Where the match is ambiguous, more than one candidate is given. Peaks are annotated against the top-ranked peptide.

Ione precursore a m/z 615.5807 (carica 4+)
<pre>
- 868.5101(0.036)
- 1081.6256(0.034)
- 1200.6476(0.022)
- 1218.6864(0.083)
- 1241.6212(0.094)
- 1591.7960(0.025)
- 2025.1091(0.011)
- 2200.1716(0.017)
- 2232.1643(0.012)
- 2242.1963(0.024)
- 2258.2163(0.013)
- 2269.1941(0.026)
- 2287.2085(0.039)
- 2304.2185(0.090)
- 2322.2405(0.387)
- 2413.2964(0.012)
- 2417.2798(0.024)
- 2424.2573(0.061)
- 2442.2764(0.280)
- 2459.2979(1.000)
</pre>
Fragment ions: y10 (1218.6864) | y13 (1591.7960) | y18 (2232.1643) | b7 (868.5101) | b10 (1241.6212) | b19 (2304.2185) | b18-NH3 (2200.1716) | b19-NH3 (2287.2085) | precursor (2459.2979)
ID: ARIRQKDEEDKARFRGIFSH
Assignment confidence: 60%
Alternative assignments: nothing close
Precursor neutral mass: 2458.294 Da

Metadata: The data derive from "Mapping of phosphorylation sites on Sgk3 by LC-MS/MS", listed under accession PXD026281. Biological source: Homo sapiens. Experimental condition: strain: HEK 293T cells (expression host); material: purified recombinant Sgk3 protein; extract: GluC digest. Protease: Glu-C. Run on Q Exactive. Fragment peaks have been charge-reduced to 1+ wherever their charge could be determined.